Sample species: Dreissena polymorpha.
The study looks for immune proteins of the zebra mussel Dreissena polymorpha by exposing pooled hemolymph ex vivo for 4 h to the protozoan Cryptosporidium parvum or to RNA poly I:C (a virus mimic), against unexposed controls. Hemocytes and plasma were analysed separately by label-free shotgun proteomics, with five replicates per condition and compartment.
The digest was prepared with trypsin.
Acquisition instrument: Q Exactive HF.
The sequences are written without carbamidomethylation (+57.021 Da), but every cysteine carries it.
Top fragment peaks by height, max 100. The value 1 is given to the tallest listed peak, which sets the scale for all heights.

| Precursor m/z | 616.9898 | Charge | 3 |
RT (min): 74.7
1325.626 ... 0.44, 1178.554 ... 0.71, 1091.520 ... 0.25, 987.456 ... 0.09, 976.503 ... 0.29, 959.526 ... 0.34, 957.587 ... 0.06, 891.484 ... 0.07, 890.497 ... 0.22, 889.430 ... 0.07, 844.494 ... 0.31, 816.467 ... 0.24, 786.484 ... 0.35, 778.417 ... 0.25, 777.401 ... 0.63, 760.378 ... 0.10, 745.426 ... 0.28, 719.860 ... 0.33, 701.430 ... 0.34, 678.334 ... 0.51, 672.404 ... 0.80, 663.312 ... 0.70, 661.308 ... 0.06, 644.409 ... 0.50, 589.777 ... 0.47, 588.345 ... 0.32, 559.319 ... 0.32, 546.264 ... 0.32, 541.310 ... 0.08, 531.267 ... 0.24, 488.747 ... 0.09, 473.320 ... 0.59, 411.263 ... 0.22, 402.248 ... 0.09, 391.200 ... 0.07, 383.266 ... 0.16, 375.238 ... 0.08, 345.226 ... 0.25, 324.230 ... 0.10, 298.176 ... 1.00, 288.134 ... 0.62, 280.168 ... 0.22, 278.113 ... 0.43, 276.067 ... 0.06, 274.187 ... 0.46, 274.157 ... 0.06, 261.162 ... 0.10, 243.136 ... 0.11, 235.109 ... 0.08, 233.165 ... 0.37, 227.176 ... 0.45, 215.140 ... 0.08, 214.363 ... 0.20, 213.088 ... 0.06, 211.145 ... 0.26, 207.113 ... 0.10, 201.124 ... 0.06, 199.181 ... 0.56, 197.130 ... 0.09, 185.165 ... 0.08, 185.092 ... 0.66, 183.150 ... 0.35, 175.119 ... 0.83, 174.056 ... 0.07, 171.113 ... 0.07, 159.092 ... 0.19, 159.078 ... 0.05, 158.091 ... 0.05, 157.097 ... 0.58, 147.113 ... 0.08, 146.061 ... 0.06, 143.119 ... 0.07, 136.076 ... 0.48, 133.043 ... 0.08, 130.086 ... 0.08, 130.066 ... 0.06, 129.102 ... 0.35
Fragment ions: 175.119 y1, 274.187 y2, 345.226 y3, 473.320 y4, 588.345 y5, 701.430 y6, 816.467 y7, 976.503 y8, 488.747 y8(2+), 1091.520 y9, 546.264 y9(2+), 1178.554 y10, 589.777 y10(2+), 1325.626 y11, 663.312 y11(2+), 719.860 y12(2+), 185.092 b2, 298.176 b3, 411.263 b4, 158.091 y1-NH3, 280.168 b3-H2O, 157.097 a2, 383.266 a4, 143.119 internal AV-CO, 171.113 internal AV, 183.150 internal PL-CO, 199.181 internal LI-CO, 207.113 internal FS-CO, 211.145 internal PL, 227.176 internal LI, 233.165 internal IF-CO, 235.109 internal FS, 261.162 internal IF, 276.067 internal DC, 324.230 internal PLI, 133.043 imm C(cam)
Peptide candidates: {"SPLIIFSDCDLDKAVR": "almost certain, 99%"}
Mods: only the fixed ones
Error: +1.3 ppm
Matched intensity: 58%
Backbone bonds with an ion: 14 of 15
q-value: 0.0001
Observed mass: 1847.948 Da
Stretches of unproven order: S1-P2